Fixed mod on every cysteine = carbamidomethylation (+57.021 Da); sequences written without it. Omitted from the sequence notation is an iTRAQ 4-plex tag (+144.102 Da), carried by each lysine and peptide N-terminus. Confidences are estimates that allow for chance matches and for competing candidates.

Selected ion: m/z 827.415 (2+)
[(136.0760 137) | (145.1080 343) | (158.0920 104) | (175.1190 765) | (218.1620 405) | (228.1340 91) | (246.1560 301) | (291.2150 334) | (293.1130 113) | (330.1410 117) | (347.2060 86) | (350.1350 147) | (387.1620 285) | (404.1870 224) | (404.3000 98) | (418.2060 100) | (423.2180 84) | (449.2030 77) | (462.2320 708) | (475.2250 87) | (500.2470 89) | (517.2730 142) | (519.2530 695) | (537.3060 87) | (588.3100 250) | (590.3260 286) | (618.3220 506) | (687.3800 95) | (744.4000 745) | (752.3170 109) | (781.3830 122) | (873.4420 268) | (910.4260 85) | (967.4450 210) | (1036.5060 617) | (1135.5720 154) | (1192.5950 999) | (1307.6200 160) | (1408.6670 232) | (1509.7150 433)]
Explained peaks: 175.1190 -> y1 +R | 404.1870 -> y4 +GGD | 517.2730 -> y5 +I | 588.3100 -> y6 +A | 687.3800 -> y7 +V | 744.4000 -> y8 +G | 873.4420 -> y9 +E | 1036.5060 -> y10 +Y | 1135.5720 -> y11 +V | 1192.5950 -> y12 +G | 1307.6200 -> y13 +D | 1408.6670 -> y14 +T | 246.1560 -> b1 +T | 347.2060 -> b2 +T | 462.2320 -> b3 +D | 519.2530 -> b4 +G | 618.3220 -> b5 +V | 781.3830 -> b6 +Y | 910.4260 -> b7 +E | 967.4450 -> b8 +G | 158.0920 -> y1-NH3 | 330.1410 -> y3-NH3 | 387.1620 -> y4-NH3 | 500.2470 -> y5-NH3 | 218.1620 -> a1 | 590.3260 -> a5 | 228.1340 -> internal GVA | 293.1130 -> internal YE | 350.1350 -> internal YEG | 449.2030 -> internal GVYE | 136.0760 -> imm. Y | 145.1080 -> cleaved tag
Putative peptide: TTDGVYEGVAIGGDR
Estimated confidence: 99%
Modified residues: only the fixed ones
Formula: C67[13C]3H112N19[15N]O26
Monoisotopic mass: 1652.8128 Da
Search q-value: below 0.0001
Taxon: Mus musculus
Residues the ladder does not order: G12-D14

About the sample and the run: Species: Mus musculus. Sample details: material: sperm; itraq mix: Cmtm4 knockout and wild type. The digesting enzyme was trypsin. Spectra were acquired on Q Exactive.